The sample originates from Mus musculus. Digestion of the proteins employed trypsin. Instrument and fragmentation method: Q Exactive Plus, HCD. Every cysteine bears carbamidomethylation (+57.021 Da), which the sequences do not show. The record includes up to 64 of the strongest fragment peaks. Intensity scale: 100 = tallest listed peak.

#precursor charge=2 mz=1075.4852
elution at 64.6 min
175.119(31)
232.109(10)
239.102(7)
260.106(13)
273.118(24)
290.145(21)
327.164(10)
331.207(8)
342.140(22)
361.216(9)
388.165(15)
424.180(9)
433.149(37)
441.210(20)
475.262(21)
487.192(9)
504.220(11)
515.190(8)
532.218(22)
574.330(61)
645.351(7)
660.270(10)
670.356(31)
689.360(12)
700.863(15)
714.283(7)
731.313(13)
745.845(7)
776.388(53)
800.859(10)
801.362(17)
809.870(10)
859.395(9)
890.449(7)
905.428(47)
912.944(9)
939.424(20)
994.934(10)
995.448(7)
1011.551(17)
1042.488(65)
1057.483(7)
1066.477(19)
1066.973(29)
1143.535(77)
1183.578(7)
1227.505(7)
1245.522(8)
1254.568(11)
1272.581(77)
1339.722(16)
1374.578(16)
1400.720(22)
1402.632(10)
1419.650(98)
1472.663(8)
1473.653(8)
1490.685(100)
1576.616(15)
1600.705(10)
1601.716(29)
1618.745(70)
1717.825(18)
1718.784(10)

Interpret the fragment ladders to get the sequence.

The precursor appears at m/z 1075.4852 with charge 2+; its neutral mass is 2148.956 Da.

The y series is read from the C-terminus and starts from water plus a proton (19.018):
y1 175.119: +156.101 = R
y? 361.216: +186.097 = maybe W, or S + V; order not shown
y? 475.262: +114.046 = N
y? 574.330: +99.068 = V
y? 689.360: +115.030 = D
y? 776.388: +87.028 = S
y? 905.428: +129.040 = E
y? 1042.488: +137.060 = H
y? 1143.535: +101.047 = T
y? 1272.581: +129.046 = E
y? 1419.650: +147.069 = F
y? 1490.685: +71.035 = A
y? 1618.745: +128.060 = Q
y? 1717.825: +99.080 = V
Remaining mass between the last y ion and MH+: 432.14 = an unread stretch

b ladder (N-terminus first), start = proton (1.007):
b? 273.118: +272.111 = an unread stretch
b? 433.149: +160.031 = C(+57.02)
b? 532.218: +99.069 = V
b? 660.270: +128.052 = Q
b? 731.313: +71.043 = A
b? 1245.522: +514.209 = an unread stretch
b? 1374.578: +129.056 = E

Partial sequence: [272.111]CVQAFETHESDVN[186.097]R.

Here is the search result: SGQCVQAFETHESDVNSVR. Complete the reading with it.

SGQ accounts for the 272.111 gap (calc. 272.112).
SV accounts for the 186.097 gap (calc. 186.100).
Whole peptide: calculated 2148.949 Da, measured 2148.956.

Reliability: near certain
Peak assignments: y1 175.119, CV-CO internal 232.109, CV internal 260.106, b3 273.118, y3 361.216, QCV internal 388.165, b4 433.149, y4 475.262, a5 504.220, b5-NH3 515.190, b5 532.218, y5 574.330, b6 660.270, y6 689.360, b7-NH3 714.283, b7 731.313, y13++ 745.845, y7 776.388, y14-NH3++ 801.362, y14++ 809.870, y8 905.428, y16++ 939.424, y17-NH3++ 994.934, y9 1042.488, precursor-H2O++ 1066.477, precursor-NH3++ 1066.973, y10 1143.535, b11-H2O 1227.505, b11 1245.522, y11-H2O 1254.568, y11 1272.581, b12 1374.578, y12-NH3 1402.632, y12 1419.650, y13-H2O 1472.663, y13-NH3 1473.653, y13 1490.685, b14 1576.616, y14-NH3 1601.716, y14 1618.745, y15 1717.825